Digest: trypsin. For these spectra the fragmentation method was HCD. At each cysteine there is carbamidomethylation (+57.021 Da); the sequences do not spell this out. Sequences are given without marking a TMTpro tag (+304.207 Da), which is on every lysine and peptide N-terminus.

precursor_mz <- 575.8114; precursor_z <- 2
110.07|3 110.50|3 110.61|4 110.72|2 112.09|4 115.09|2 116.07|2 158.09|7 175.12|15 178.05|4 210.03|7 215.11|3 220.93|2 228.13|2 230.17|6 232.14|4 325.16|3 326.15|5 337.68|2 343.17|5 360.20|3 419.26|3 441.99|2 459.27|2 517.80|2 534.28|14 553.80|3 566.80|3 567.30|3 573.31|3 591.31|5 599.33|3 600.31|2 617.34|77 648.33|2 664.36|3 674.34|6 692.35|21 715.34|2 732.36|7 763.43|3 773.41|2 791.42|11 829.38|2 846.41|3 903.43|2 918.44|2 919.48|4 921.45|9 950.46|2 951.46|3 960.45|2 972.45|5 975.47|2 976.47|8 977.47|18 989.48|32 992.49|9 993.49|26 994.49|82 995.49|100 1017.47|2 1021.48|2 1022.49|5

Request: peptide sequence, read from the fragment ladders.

Neutral precursor mass: 1149.608 Da, from m/z 575.8114 at charge 2+.

Take water plus a proton (19.018) as the start and read the y series from the C-terminus:
y1 175.12: +156.10 = R
y2 232.14: +57.02 = G
y3 360.20: +128.06 = Q
y4 459.27: +99.07 = V
y6 617.34: +158.07 = a gap (could be A + S, or G + T, in either order)
y7 732.36: +115.02 = D
Final y -> MH+: 418.26 = N with the terminal +304.21

The b series is read from the N-terminus and starts from a proton (1.007):
b1 419.26: +418.25 = N with the terminal +304.21
b2 534.28: +115.02 = D
b3 591.31: +57.03 = G
b4 692.35: +101.04 = T
b5 791.42: +99.07 = V
b6 919.48: +128.06 = Q
Last b -> MH+ - H2O (whole peptide): 213.12 = a gap (could be G + R, or N + V, in either order)

The spectrum is assigned to NDGTVQGR, calculated mass 1149.606 Da.

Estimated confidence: confident
Peak labels:
* 112.09 = imm. R-NH3
* 158.09 = y1-NH3
* 175.12 = y1
* 215.11 = y2-NH3
* 232.14 = y2
* 343.17 = y3-NH3
* 360.20 = y3
* 419.26 = b1
* 459.27 = y4
* 534.28 = b2
* 566.80 = prec-H2O++
* 567.30 = prec-NH3++
* 591.31 = b3
* 599.33 = y6-H2O
* 600.31 = y6-NH3
* 617.34 = y6
* 664.36 = a4
* 674.34 = b4-H2O
* 692.35 = b4
* 715.34 = y7-NH3
* 732.36 = y7
* 763.43 = a5
* 773.41 = b5-H2O
* 791.42 = b5
* 919.48 = b6